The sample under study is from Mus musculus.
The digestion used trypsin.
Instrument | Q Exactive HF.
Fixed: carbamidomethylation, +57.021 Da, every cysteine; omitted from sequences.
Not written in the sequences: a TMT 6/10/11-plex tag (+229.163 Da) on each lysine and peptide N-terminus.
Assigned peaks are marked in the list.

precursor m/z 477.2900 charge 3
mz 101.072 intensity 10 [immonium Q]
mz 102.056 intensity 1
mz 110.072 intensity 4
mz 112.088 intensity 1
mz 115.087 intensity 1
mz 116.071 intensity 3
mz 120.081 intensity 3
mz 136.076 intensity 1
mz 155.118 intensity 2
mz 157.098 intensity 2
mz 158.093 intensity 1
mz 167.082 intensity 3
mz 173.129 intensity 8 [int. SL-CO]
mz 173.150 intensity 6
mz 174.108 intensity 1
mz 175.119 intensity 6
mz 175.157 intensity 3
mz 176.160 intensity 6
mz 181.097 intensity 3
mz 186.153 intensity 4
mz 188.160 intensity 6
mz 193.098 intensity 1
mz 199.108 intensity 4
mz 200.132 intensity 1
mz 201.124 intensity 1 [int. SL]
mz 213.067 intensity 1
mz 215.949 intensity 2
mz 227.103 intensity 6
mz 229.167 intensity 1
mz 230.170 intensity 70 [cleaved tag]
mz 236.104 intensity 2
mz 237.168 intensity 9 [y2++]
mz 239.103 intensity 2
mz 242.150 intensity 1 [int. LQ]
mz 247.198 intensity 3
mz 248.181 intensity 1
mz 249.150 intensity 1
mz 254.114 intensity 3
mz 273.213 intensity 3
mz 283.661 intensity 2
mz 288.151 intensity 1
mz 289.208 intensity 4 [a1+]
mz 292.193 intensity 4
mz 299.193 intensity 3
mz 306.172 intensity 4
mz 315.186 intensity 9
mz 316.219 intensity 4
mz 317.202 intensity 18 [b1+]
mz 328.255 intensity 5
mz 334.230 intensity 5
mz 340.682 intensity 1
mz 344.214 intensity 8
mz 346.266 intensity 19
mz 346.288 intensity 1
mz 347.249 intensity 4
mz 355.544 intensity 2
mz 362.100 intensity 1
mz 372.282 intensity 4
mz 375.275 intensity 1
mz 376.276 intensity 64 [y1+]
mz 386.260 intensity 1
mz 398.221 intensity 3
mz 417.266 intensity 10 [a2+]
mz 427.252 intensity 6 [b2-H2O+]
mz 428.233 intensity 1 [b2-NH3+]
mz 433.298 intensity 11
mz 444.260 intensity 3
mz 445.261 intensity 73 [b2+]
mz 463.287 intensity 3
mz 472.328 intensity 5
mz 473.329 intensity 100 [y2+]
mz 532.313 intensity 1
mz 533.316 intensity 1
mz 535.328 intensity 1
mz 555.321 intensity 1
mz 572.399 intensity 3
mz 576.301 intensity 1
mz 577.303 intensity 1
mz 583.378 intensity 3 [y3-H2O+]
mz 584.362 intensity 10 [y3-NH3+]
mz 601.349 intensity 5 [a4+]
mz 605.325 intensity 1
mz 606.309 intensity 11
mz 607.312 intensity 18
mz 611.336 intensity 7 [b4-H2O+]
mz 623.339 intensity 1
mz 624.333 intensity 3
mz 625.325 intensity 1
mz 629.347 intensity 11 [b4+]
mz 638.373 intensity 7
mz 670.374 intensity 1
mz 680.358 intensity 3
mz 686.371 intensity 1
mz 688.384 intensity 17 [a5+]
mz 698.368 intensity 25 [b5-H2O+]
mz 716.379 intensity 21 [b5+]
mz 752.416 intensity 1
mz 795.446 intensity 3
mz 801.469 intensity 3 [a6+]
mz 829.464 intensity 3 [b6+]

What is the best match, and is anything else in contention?
  SQPSSLQPK (probable)

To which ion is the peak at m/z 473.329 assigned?
The ion observed at m/z 473.329 is y2+. It represents the last 2 residues (PK), charge 1+.